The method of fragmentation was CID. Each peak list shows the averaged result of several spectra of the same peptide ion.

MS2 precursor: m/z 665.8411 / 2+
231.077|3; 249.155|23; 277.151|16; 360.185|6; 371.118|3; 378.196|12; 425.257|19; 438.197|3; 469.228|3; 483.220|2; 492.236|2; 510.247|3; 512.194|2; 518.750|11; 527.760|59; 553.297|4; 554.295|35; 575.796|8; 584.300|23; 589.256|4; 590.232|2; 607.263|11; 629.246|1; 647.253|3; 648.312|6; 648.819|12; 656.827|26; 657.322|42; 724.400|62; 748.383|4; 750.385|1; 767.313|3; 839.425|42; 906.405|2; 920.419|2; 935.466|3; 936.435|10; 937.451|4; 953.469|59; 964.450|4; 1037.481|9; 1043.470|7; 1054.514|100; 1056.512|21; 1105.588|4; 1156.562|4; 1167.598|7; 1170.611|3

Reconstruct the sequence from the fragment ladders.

Precursor m/z 665.8411 at 2+ works out to 1329.668 Da neutral mass.

Series: y; read from: C-terminus; start: water plus a proton (19.018):
y? 425.257: +406.239 = residues left unassigned
y? 554.295: +129.038 = E
y? 724.400: +170.105 = a gap that may be A + V, or G + L/I (this step gives no order)
y? 839.425: +115.025 = D
y? 953.469: +114.044 = N
y? 1054.514: +101.045 = T
y? 1167.598: +113.084 = L/I
MH+ - last y ion: 163.08 = Y

b ions, from the N-terminus, starting at a proton (1.007):
b2 277.151: +276.144 = a gap that may be L/I + Y (this step gives no order)
b3 378.196: +101.045 = T
b4 492.236: +114.040 = N
b5 607.263: +115.027 = D
b? 906.405: +299.142 = residues left unassigned
b? 1043.470: +137.065 = H
b? 1156.562: +113.092 = L/I
Remaining mass between the last b ion and MH+ - H2O: 156.10 = R

These singly charged ions give only part of the sequence: YLTND<gap 170.105>EHLR. Each L may be isoleucine.

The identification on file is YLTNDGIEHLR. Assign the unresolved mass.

GI accounts for the 170.105 gap (calc. 170.106).
Whole peptide: calculated 1329.668 Da, measured 1329.668.

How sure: almost certain
Peak assignments:
- 249.16: a2
- 277.15: b2
- 360.19: b3-H2O
- 378.20: b3
- 425.26: y3
- 492.24: b4
- 518.75: y9-H2O 2+
- 527.76: y9 2+
- 554.30: y4
- 575.80: y10-NH3 2+
- 584.30: y10 2+
- 589.26: b5-H2O
- 590.23: b5-NH3
- 607.26: b5
- 647.25: b6-NH3
- 656.83: precursor-H2O 2+
- 657.32: precursor-NH3 2+
- 724.40: y6
- 839.43: y7
- 906.41: b8
- 935.47: y8-H2O
- 936.44: y8-NH3
- 937.45: y8-NH3 isotope
- 953.47: y8
- 1037.48: y9-NH3
- 1043.47: b9
- 1054.51: y9
- 1156.56: b10
- 1167.60: y10